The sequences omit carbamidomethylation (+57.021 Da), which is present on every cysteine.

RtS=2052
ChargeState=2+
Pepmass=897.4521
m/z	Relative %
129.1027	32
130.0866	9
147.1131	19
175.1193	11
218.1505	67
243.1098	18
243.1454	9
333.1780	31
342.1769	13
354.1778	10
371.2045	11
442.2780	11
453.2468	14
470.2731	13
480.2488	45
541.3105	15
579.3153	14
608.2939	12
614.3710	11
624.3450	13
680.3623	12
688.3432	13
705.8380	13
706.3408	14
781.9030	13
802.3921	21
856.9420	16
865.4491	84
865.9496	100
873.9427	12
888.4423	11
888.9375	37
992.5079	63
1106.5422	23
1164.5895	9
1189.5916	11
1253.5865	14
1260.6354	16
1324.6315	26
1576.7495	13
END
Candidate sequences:
- KNQVAM[Oxidation]NPTNTVFDAK - 99%
Modified residues: oxidation on M6 | Molecular formula: C76H124N22O26S | Cleavages seen: 12 of 15 | Precursor neutral mass: 1792.890 Da
Identified fragments:
147.1131  y1
218.1505  y2
333.1780  y3
480.2488  y4
579.3153  y5
680.3623  y6
992.5079  y9
1106.5422  y10
1253.5865  y11
1324.6315  y12
243.1454  b2
371.2045  b3
470.2731  b4
541.3105  b5
688.3432  b6
802.3921  b7
608.2939  b11++
1576.7495  b14
129.1027  y1-H2O
130.0866  y1-NH3
1189.5916  y11-CH4SO
354.1778  b3-NH3
453.2468  b4-NH3
624.3450  b6-CH4SO
442.2780  a4
865.4491  p-CH4SO++
888.4423  p-H2O++
888.9375  p-NH3++
243.1098  NQ internal
342.1769  NQV internal
865.9496  p-CH4SO++ 13C

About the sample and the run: Organism(s): Homo sapiens. The experiment used HCD for fragmentation.